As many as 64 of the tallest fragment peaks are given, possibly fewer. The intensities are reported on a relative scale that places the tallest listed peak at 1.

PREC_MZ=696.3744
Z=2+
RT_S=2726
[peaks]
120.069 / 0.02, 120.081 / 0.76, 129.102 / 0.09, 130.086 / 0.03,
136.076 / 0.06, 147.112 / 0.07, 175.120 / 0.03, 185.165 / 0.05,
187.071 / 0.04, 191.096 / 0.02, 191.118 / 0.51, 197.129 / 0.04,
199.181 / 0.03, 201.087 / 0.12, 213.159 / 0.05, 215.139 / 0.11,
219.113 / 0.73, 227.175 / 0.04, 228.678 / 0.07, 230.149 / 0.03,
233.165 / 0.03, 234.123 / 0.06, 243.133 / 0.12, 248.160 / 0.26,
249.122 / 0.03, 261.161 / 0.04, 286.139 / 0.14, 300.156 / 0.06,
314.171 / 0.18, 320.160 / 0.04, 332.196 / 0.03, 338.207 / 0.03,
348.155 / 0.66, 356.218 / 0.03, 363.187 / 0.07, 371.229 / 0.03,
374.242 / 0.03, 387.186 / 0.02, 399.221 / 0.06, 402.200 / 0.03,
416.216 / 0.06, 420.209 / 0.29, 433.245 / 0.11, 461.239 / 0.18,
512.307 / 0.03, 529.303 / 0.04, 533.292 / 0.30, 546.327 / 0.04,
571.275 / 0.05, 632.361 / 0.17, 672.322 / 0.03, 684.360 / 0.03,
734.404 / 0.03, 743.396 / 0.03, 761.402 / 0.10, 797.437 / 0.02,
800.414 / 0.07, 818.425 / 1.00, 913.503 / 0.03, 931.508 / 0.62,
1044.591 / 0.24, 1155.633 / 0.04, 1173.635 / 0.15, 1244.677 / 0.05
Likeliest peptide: FAELLGEVLGDTK
Probability: 99%
Chemical formula: C63H102N14O21
Monoisotopic mass: 1390.7344 Da
Precursor mass error: -0.1 ppm
Intensity explained: 90%
Bonds covered: 12 of 12
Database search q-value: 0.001
Order taken from the database: none
Peaks accounted for: 818.425 y8 | 120.081 imm F | 219.113 b2 | 348.155 b3 | 931.508 y9 | 191.118 a2 | 533.292 y5 | 420.209 y4 | 248.160 y2 | 1044.591 y10 | 314.171 int. AEL | 461.239 b4 | 632.361 y6 | 1173.635 y11 | 286.139 int. GEV | 243.133 int. EL | 201.087 int. AE | 215.139 int. EL-CO | 433.245 a4 | 761.402 y7 | 129.102 y1-H2O | 147.112 y1 | 363.187 y3 | 800.414 y8-H2O | 399.221 int. LGEV | 300.156 int. LGE | 1244.677 y12 | 213.159 int. VL | 185.165 int. VL-CO | 187.071 int. GE | 227.175 int. LL | 1155.633 y11-H2O | 320.160 a3 | 402.200 y4-H2O | 338.207 int. ELL-H2O | 130.086 y1-NH3 | 356.218 int. ELL | 743.396 y7-H2O | 199.181 int. LL-CO | 230.149 y2-H2O | 913.503 y9-H2O | 387.186 int. LGDT

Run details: The protease here was trypsin. Precursors were fragmented using HCD; instrument: Q Exactive HF.